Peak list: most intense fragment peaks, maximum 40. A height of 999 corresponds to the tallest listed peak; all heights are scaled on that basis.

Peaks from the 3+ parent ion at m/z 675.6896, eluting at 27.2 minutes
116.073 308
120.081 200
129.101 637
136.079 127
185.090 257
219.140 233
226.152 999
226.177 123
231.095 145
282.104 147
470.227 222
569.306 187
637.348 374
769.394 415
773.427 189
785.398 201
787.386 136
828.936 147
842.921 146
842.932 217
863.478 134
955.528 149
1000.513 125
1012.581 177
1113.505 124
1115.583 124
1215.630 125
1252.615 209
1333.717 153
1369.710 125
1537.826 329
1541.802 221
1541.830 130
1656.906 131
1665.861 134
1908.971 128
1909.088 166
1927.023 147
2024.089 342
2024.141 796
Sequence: DPSGLSKTIICHVEGFPKP (prob. 0.90)
Modifications: none; Elemental formula: C91H145N23O27S; Theoretical neutral mass: 2024.0401 Da; Error: +3.4 ppm; Explained intensity: 38%; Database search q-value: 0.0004; From protein: CD166 antigen (ALCAM, Q13740); Residues: 425-443; Protein's organism: Homo sapiens; Observed mass: 2024.047 Da; Order taken from the database: P2-S3, G4-L5, S6-I10, V13-G15, P17-K18
Annotated peaks: 116.07 -> y1, 120.08 -> imm(F), 185.09 -> a2, 282.10 -> b3-H2O, 470.23 -> b5, 637.35 -> y18+++, 769.39 -> b15++, 773.43 -> y7, 842.92 -> b16++, 863.48 -> y16++, 955.53 -> b18++, 1012.58 -> b10, 1115.58 -> b11, 1252.62 -> b12, 1333.72 -> b13-H2O, 1537.83 -> b15

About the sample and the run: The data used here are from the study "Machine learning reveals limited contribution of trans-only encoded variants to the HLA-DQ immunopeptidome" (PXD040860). Source species: Homo sapiens. Experimental condition: run type: fraction series; strain: IHW09060; material: HLA-homozygous B lymphoblastoid cells; medium: RPMI with 15% fetal bovine serum and sodium pyruvate; extract: HLA-DQ-bound peptides (SPVL3 antibody affinity eluate); fraction: RP-HPLC fraction 23. The peptides were not produced by a protease digestion step. These spectra were measured on TripleTOF 5600.